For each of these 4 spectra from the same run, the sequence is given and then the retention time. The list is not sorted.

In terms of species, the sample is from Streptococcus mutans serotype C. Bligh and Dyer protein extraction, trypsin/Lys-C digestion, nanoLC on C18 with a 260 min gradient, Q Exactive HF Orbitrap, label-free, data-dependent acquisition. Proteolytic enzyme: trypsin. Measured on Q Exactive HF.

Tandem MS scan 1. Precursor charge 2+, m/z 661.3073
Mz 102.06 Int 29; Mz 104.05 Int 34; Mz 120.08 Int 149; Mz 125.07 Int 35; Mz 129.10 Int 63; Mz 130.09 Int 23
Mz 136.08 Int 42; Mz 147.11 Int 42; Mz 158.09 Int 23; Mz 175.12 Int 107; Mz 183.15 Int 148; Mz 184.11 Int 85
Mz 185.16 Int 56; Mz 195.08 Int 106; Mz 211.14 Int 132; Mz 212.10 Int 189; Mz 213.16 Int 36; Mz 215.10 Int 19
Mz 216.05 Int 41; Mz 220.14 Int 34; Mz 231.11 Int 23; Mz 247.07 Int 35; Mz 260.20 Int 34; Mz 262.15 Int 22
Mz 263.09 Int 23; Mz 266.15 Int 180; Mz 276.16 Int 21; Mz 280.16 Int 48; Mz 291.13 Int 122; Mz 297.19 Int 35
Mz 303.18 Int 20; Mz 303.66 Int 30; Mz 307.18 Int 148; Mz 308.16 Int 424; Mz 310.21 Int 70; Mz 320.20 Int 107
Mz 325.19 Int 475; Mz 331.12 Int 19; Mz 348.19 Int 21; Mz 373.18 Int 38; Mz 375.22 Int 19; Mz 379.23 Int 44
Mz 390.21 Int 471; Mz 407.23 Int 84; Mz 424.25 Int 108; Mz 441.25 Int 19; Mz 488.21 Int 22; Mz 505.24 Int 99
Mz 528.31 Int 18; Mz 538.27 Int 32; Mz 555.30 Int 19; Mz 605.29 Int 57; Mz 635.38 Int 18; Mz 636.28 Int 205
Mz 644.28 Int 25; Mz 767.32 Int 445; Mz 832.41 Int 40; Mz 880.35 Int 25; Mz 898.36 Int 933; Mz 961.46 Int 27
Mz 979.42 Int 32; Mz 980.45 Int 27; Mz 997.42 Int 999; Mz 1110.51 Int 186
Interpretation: NPIVMMMDSGAR (99%)
Matched peaks:
  104.05 M immonium
  158.09 y1-17
  175.12 y1
  183.15 int(PI-28)
  184.11 a2
  185.16 int(IV-28)
  195.08 b2-17
  211.14 int(PI)
  212.10 b2
  213.16 int(IV)
  231.11 int(VM)
  247.07 int(MD)
  263.09 int(MM)
  297.19 a3
  303.18 y3
  307.18 b3-18
  308.16 b3-17
  310.21 int(PIV)
  325.19 b3
  331.12 int(DSGA)
  373.18 y4-17
  390.21 y4
  407.23 b4-17
  424.25 b4
  441.25 int(PIVM)
  488.21 y5-17
  505.24 y5
  538.27 b5-17
  555.30 b5
  636.28 y6
  767.32 y7
  880.35 y8-18
  898.36 y8
  997.42 y9
  1110.51 y10
Eluted at 68.0 min

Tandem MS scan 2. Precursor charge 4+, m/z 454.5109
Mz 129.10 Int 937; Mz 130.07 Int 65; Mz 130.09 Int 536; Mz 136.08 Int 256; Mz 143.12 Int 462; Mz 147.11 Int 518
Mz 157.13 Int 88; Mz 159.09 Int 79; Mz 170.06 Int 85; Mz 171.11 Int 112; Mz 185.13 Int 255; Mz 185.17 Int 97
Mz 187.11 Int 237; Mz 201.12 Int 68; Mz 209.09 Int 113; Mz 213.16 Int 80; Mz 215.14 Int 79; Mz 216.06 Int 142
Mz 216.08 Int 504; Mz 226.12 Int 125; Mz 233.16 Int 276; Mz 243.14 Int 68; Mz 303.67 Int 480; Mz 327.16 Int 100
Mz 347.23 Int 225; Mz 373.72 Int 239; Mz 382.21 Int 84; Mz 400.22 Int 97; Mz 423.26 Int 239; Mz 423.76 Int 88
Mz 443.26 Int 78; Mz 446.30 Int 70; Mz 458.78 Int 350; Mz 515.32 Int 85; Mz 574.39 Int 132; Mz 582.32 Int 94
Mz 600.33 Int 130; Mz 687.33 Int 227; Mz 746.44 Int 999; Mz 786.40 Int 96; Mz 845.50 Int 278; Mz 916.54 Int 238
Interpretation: TNKVEDVLAVGDKVTVK (99%)
Matched peaks:
  129.10 y1-18
  130.09 y1-17
  143.12 int(AV-28)
  147.11 y1
  157.13 int(LA-28)
  171.11 int(AV)
  185.13 int(LA)
  185.17 int(VL-28)
  201.12 int(VT)
  213.16 int(VL)
  215.14 y4-17^2
  327.16 b3-17
  347.23 y3
  373.72 y7^2
  400.22 int(VGDK)
  423.26 y8^2
  443.26 b4
  446.30 y4
  458.78 y9^2
  515.32 y10^2
  574.39 y5
  687.33 b6
  746.44 y7
  786.40 b7
  845.50 y8
  916.54 y9
Eluted at 51.7 min

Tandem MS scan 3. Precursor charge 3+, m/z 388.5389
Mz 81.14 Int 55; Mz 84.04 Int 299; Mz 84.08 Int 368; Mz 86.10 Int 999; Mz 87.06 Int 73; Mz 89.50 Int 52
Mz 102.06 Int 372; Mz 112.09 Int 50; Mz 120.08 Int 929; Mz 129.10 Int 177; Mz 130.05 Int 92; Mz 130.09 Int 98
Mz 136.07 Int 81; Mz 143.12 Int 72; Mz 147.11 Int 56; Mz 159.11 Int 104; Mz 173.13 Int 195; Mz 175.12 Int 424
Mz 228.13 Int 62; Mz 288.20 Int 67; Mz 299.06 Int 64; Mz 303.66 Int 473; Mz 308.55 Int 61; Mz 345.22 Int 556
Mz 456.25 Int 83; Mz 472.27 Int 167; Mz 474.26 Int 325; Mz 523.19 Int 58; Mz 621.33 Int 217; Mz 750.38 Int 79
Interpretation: GGLSVEFEGLR (99%)
Matched peaks:
  84.04 E-18 immonium
  86.10 L/I immonium
  87.06 a2
  102.06 E immonium
  112.09 R-17 immonium
  120.08 F immonium
  175.12 y1
  228.13 b3
  288.20 y2
  345.22 y3
  456.25 y4-18
  474.26 y4
  621.33 y5
  750.38 y6
Eluted at 69.7 min

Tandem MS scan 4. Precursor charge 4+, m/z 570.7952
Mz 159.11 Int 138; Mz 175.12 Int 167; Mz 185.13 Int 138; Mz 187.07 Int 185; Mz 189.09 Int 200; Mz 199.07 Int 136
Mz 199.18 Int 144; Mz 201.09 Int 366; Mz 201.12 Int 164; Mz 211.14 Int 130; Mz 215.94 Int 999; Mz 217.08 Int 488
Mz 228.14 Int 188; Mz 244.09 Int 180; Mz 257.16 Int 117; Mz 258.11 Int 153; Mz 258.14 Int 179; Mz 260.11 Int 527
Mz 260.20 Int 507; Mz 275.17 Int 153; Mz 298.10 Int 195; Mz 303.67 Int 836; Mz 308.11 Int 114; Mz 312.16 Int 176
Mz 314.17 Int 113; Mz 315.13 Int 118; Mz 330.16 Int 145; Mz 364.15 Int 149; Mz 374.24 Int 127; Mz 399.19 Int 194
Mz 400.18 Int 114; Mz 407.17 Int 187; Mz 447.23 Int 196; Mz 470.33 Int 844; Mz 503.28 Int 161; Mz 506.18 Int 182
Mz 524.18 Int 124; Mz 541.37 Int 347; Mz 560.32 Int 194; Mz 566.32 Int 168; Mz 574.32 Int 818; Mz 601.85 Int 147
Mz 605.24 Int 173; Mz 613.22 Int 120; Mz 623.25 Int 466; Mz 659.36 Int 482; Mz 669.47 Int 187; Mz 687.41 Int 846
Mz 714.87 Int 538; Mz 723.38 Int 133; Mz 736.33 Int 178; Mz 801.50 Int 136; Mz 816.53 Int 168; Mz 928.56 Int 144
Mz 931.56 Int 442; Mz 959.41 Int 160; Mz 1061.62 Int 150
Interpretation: VC[Carbamidomethyl]FSEIVQDAAEDFKAPIIK (99%)
Matched peaks:
  258.11 int(DAA)
  260.11 b2
  260.20 y2
  315.13 int(QDA)
  364.15 int(FSE)
  407.17 b3
  470.33 y4
  524.18 int(C[Carbamidomethyl]FSE)
  541.37 y5
  566.32 y10^2
  601.85 y11^2
  605.24 b5-18
  623.25 b5
  659.36 y12^2
  669.47 y6
  714.87 y13-17^2
  723.38 y13^2
  736.33 b6
  816.53 y7
  931.56 y8
Apparently also in the isolation window: DTLSVETYLLAEVQK, 3+, precursor 570.30. Ions: b2 217.08, y2 275.17, b3 330.16, y3 374.24, y4 503.28, y5 574.32, y6 687.41
Eluted at 116.8 min